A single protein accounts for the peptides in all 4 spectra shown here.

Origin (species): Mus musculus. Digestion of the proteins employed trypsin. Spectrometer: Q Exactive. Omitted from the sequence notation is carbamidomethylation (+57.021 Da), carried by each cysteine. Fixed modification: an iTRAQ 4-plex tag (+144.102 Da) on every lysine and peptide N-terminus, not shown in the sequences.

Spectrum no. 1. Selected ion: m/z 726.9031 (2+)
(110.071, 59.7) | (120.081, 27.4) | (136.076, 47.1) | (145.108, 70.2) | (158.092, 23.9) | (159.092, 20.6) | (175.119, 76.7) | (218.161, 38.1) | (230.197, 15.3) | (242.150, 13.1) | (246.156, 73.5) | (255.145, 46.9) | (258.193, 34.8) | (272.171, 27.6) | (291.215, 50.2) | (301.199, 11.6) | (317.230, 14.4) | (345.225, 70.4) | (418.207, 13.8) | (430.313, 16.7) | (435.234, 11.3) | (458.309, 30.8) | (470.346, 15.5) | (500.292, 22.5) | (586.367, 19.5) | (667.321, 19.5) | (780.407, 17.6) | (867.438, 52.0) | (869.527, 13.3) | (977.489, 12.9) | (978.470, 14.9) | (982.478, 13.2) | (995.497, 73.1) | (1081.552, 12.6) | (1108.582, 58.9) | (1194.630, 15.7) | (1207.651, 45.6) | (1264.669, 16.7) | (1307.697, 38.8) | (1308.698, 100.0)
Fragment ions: 175.119 [y1 +R], 272.171 [y2 +P], 435.234 [y3 +Y], 667.321 [y5 +TM], 780.407 [y6 +L], 867.438 [y7 +S], 995.497 [y8 +Q], 1108.582 [y9 +I], 1207.651 [y10 +V], 246.156 [b1 +T], 345.225 [b2 +V], 458.309 [b3 +I], 586.367 [b4 +Q], 158.092 [y1-NH3], 255.145 [y2-NH3], 418.207 [y3-NH3], 977.489 [y8-H2O], 978.470 [y8-NH3], 869.527 [b7-H2O], 218.161 [a1], 317.230 [a2], 430.313 [a3], 242.150 [int. IQ], 136.076 [Imm-Y], 145.108 [tag ion]
Match: TVIQSLTMYPR
Probability correct: 99%
Not ruled out: none

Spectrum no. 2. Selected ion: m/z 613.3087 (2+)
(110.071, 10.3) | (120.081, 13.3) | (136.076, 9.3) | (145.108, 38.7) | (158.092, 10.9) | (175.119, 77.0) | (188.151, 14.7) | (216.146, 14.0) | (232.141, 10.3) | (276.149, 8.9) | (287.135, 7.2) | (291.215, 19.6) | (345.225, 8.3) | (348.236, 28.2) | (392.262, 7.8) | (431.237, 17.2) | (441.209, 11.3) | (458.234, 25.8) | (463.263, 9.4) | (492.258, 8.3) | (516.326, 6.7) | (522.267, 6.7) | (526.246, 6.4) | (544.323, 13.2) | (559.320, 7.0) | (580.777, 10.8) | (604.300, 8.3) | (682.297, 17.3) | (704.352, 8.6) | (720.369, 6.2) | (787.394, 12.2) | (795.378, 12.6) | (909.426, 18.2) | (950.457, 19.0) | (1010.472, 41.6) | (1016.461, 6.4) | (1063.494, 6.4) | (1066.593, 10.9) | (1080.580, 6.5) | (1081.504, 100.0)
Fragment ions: 175.119 [y1 +R], 522.267 [y4 +FAE], 682.297 [y5 +C], 795.378 [y6 +L], 909.426 [y7 +N], 1010.472 [y8 +T], 216.146 [b1 +A], 431.237 [b3 +TN], 544.323 [b4 +L], 704.352 [b5 +C], 158.092 [y1-NH3], 287.135 [y2-NH3], 188.151 [a1], 516.326 [a4], 604.300 [p-H2O++], 120.081 [Imm-F], 145.108 [tag ion]
Match: ATNLCFAER
Probability correct: 99%
Not ruled out: none

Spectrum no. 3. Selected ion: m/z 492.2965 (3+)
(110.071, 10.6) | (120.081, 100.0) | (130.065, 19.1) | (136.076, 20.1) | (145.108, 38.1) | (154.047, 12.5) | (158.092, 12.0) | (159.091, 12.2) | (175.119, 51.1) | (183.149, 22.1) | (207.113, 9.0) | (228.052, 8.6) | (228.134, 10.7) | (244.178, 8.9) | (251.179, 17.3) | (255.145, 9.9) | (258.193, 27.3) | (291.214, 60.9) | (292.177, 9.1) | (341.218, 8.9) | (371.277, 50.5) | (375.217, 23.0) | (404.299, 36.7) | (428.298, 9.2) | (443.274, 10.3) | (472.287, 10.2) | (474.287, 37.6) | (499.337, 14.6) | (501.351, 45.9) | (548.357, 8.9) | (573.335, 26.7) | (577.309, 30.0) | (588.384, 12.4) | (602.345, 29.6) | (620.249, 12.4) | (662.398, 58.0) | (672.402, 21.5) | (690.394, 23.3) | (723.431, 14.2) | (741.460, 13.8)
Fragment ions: 175.119 [y1 +R], 472.287 [y4 +LSP], 573.335 [y5 +T], 672.402 [y6 +V], 292.177 [b1 +F], 577.309 [b4 +VEG], 690.394 [b5 +L], 158.092 [y1-NH3], 255.145 [y2-NH3], 228.134 [y4-NH3++], 662.398 [a5], 120.081 [Imm-F], 145.108 [tag ion]
Match: FVEGLIVTLSPR
Probability correct: 99%
Not ruled out: none

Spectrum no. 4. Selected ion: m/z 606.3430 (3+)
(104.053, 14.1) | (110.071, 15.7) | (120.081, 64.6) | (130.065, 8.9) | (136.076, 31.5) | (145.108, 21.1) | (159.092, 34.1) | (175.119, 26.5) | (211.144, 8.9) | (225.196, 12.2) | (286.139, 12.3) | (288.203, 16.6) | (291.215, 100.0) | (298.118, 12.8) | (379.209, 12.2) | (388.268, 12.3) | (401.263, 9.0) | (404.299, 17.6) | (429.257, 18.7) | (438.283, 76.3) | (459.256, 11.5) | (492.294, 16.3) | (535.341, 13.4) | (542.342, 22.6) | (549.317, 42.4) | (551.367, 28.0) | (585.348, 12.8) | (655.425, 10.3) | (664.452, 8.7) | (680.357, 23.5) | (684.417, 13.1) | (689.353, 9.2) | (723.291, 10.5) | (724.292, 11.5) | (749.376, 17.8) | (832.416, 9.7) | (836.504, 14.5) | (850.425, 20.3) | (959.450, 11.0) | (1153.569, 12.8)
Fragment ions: 291.215 [y1 +K], 438.283 [y2 +F], 551.367 [y3 +I], 664.452 [y4 +L], 836.504 [y6 +GD], 379.209 [b2 +AY], 492.294 [b3 +L], 549.317 [b4 +G], 680.357 [b5 +M], 1153.569 [b10], 749.376 [b6-H2O], 850.425 [b7-H2O], 286.139 [int. LGD], 104.053 [Imm-M], 120.081 [Imm-F], 136.076 [Imm-Y], 145.108 [tag ion]
Match: AYLGMSTLGDLIFK
Probability correct: 99%
Not ruled out: none

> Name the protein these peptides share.
Symplekin (Sympk, Q80X82).

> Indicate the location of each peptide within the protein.
FVEGLIVTLSPR (186-197), AYLGMSTLGDLIFK (692-705), ATNLCFAER (965-973), TVIQSLTMYPR (1001-1011).

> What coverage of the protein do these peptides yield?
46 of its 1288 residues (4%).